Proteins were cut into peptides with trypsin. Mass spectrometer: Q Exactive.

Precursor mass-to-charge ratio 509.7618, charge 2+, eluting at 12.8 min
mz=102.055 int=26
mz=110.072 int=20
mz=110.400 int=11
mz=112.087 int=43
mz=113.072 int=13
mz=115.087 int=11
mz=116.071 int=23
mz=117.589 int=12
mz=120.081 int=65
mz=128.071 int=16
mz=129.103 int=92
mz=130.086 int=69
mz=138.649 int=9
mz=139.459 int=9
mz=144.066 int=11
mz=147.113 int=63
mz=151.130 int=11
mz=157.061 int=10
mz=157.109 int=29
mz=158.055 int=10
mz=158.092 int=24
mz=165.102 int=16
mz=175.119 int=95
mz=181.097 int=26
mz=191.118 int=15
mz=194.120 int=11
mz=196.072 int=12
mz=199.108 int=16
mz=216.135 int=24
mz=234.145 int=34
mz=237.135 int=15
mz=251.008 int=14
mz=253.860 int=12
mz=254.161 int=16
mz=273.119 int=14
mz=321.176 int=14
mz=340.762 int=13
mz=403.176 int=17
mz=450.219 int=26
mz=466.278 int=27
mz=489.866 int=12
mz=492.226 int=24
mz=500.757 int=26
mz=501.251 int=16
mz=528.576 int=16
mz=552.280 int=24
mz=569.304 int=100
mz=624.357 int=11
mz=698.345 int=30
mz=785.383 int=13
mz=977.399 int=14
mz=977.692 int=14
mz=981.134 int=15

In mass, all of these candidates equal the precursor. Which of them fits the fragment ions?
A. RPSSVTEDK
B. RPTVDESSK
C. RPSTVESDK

Final answer: B, RPTVDESSK.

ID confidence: very strong
Labelled peaks: imm. E at 102.06 | imm. R-NH3 at 112.09 | y1-H2O at 129.10 | y1-NH3 at 130.09 | y1 at 147.11 | y2-H2O at 216.14 | y2 at 234.15 | b2-NH3 at 237.14 | b2 at 254.16 | y3 at 321.18 | y4 at 450.22 | p-H2O++ at 500.76 | p-NH3++ at 501.25 | b5-NH3 at 552.28 | b5 at 569.30 | b6 at 698.35 | b7 at 785.38